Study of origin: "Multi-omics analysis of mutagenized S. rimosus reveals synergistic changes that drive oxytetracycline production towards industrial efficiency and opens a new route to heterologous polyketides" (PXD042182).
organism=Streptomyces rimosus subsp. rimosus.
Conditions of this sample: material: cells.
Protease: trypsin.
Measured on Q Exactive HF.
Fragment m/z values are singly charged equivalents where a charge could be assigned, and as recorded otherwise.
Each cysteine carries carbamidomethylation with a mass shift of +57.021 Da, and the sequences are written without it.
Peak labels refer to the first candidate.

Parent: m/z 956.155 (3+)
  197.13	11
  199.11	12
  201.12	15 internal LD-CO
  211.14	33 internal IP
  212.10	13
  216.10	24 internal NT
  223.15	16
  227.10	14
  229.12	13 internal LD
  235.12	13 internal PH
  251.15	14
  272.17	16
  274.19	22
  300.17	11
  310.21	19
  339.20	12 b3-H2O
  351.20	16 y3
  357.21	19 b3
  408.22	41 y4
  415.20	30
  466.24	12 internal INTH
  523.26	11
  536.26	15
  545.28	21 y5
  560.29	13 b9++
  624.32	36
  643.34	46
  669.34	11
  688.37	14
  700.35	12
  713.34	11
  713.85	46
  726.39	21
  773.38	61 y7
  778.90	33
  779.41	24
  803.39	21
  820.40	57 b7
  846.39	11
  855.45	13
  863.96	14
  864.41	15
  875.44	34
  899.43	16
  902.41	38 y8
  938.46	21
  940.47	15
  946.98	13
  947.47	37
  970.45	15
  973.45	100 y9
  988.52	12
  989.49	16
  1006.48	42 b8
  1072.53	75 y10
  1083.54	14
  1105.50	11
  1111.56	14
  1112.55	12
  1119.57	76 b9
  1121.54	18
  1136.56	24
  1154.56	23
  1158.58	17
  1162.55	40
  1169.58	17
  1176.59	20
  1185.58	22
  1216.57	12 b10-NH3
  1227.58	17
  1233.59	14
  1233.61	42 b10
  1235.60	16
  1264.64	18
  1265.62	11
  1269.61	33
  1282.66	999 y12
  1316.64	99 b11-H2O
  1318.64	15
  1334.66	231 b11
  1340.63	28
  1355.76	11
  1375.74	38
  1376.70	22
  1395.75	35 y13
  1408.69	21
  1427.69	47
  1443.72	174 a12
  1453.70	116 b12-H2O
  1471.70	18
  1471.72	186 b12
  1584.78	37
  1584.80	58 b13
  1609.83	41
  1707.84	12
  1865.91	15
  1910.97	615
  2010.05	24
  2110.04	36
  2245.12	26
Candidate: KLDFGCVWINTHIPLVAEMPHGGFK, 99%
Molecular formula: C133H200N34O33S2
Calculated mass: 2865.4458 Da
Bond coverage: 15 of 24
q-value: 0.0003
Protein's organism: Streptomyces rimosus
Neutral mass: 2865.443 Da
Residues whose order the peaks leave open: K1-D3, F4-V7, P14-L15, M19-P20, G23-K25